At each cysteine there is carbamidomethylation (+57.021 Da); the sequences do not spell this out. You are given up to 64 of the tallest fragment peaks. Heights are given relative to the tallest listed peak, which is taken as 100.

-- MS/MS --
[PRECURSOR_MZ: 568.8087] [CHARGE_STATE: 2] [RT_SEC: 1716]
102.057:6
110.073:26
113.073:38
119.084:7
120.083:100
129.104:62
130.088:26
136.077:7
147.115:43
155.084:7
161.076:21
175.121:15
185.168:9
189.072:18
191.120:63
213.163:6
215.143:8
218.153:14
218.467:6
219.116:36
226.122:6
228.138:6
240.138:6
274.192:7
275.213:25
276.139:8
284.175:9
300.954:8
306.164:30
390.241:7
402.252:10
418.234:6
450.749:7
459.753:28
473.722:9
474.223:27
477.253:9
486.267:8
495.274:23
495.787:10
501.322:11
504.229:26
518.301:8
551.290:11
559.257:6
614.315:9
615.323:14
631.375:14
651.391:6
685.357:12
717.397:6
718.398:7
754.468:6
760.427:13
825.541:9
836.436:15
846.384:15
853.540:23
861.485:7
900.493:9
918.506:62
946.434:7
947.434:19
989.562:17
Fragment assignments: 147.12 [y1]; 275.21 [y2]; 390.24 [y3]; 518.30 [y4]; 760.43 [y6]; 861.49 [y7]; 918.51 [y8]; 459.75 [y8++]; 495.27 [y9++]; 219.12 [b2]; 276.14 [b3]; 129.10 [y1-H2O]; 130.09 [y1-NH3]; 900.49 [y8-H2O]; 450.75 [y8-H2O++]; 486.27 [y9-H2O++]; 191.12 [a2]; 102.06 [imm(E)]; 120.08 [imm(F)]
First choice: FAGTELQDKK
Match probability: 99%
Modifications: none; Calculated monoisotopic mass: 1135.5873 Da; Error: +13.6 ppm; Share of listed intensity explained: 49%; Bond coverage: 8 of 9; Stretches of unproven order: E5-L6

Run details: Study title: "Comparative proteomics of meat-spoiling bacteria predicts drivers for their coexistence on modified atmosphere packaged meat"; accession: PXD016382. Sample details: material: bacterial cells; medium: meat simulation medium; time: exponential growth phase. Proteins were subjected to digestion with trypsin. MS/MS on Q Exactive HF-X, fragmentation by HCD.